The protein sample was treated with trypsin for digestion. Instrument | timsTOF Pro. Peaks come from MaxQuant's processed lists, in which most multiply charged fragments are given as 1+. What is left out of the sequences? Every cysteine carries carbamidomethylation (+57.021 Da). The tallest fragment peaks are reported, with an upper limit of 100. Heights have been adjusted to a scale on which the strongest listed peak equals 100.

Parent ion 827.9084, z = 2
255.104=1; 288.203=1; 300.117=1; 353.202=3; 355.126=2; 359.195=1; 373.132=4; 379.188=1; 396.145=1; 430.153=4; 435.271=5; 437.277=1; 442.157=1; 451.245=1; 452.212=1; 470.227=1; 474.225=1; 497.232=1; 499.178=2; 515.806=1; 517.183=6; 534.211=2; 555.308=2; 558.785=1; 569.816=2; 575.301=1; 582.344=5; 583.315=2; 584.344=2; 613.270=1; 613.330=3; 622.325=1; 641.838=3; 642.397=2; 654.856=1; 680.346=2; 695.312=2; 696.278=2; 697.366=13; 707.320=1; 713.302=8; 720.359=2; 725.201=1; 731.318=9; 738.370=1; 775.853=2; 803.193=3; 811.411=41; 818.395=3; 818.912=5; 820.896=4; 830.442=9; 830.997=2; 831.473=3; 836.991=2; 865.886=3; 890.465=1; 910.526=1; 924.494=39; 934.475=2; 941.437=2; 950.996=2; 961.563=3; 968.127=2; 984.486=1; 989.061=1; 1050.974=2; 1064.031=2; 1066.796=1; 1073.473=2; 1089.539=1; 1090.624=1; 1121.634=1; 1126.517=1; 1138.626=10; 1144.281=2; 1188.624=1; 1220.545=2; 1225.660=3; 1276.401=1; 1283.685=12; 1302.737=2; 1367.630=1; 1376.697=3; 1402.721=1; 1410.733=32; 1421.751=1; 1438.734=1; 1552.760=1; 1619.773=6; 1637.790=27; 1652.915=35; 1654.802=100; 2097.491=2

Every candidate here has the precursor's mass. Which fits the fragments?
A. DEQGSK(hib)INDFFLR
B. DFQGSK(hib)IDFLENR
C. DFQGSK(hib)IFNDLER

A: DEQGSK(hib)INDFFLR. The number of matched b and y ions is 19 for A, 0 for B and 0 for C.

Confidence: good, 90%
Peak annotations: [(288.203, "y2 +LR"), (435.271, "y3 +F"), (582.344, "y4 +F"), (697.366, "y5 +D"), (811.411, "y6 +N"), (924.494, "y7 +I"), (1138.626, "y8 +K(hib)"), (569.816, "y8 2+"), (1225.660, "y9 +S"), (613.330, "y9 2+"), (641.838, "y10 2+ +G"), (1410.733, "y11 +Q"), (373.132, "b3 +DEQ"), (430.153, "b4 +G"), (517.183, "b5 +S"), (731.318, "b6 +K(hib)"), (1073.473, "b9 +IND"), (1220.545, "b10 +F"), (1367.630, "b11 +F"), (680.346, "y5-NH3"), (355.126, "b3-H2O"), (499.178, "b5-H2O"), (713.302, "b6-H2O"), (818.912, "precursor-H2O 2+"), (1654.802, "precursor"), (359.195, "internal GSK(hib)")]